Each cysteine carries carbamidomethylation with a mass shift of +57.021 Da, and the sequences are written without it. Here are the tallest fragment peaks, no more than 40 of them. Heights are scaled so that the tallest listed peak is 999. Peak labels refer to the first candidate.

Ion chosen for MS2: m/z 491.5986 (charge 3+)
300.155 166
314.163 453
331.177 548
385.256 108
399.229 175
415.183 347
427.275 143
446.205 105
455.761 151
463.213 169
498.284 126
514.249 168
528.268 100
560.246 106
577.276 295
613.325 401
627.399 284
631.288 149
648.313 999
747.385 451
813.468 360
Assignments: int DLA = 300.16, y2-18 = 331.18, int VDLA = 399.23, int DLAD = 415.18, y3-17 = 446.21, y4-17 = 560.25, y4 = 577.28, b6 = 613.33, y5-17 = 631.29, y5 = 648.31, y6 = 747.39
Proposed peptide: VVDLADIVANNW[Oxidation]K (prob. 40%)
Precursor neutral mass: 1471.774 Da

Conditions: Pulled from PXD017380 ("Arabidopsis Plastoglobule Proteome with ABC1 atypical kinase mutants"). Sample source (organism): Arabidopsis thaliana. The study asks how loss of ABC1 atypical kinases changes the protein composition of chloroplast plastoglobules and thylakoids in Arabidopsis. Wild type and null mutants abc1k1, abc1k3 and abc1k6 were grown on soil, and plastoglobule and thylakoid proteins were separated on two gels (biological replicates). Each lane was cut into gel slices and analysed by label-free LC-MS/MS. Sample conditions: strain: Col-0; time: 2.5 weeks growth; medium: soil, 16 hour photoperiod. The peptides result from digestion with trypsin. Tandem mass spectra were obtained on Q Exactive.